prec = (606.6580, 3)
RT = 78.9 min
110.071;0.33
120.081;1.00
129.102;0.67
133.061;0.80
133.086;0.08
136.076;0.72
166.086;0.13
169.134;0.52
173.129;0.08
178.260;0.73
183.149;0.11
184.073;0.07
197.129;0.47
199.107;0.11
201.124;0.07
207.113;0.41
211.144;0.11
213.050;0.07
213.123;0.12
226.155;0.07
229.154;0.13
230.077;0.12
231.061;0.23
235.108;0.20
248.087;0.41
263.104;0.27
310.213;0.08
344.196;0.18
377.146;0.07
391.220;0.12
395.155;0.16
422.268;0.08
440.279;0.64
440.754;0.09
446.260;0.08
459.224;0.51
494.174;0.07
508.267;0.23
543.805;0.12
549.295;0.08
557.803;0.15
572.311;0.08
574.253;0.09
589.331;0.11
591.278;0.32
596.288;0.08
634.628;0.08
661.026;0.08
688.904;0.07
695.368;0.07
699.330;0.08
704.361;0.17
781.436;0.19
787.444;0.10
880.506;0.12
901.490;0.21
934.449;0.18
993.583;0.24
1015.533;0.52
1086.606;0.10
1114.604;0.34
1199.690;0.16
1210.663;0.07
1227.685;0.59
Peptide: AYPRISVNNVLPVFDN
Chance of being right: 0.99
PTMs: none | Theoretical neutral mass: 1816.9472 Da | Intensity explained: 65% | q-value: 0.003 | Source protein: Cathepsin D (CTSD, P07339) | Organism: Homo sapiens | Neutral mass: 1816.952 Da
Peak identities:
mz,ion
120.081,imm F
133.061,y1
136.076,imm Y
169.134,PV-CO internal
173.129,IS-CO internal
183.149,LP-CO internal
197.129,PV internal
201.124,IS internal
207.113,a2
211.144,LP internal
230.077,y2-H2O
231.061,y2-NH3
235.108,b2
248.087,y2
263.104,FD internal
310.213,VLP internal
344.196,PVF internal
377.146,y3-H2O
395.155,y3
459.224,PVFD internal
508.267,b9 2+
549.295,b10-NH3 2+
557.803,b10 2+
574.253,y5-NH3
591.278,y5
704.361,y6
787.444,b7
901.490,b8
1015.533,b9
1086.606,a10
1114.604,b10
1199.690,a11
1210.663,b11-NH3
1227.685,b11

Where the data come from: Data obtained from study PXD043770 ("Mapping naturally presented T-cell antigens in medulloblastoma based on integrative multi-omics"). organism=Homo sapiens. Sample conditions: material: brain tumor tissue; clinical group: medulloblastoma; extract: HLA class II immunoprecipitation (Tü39 and L243). The peptides were not produced by a protease digestion step. Data were collected with HCD fragmentation on Orbitrap Fusion Lumos.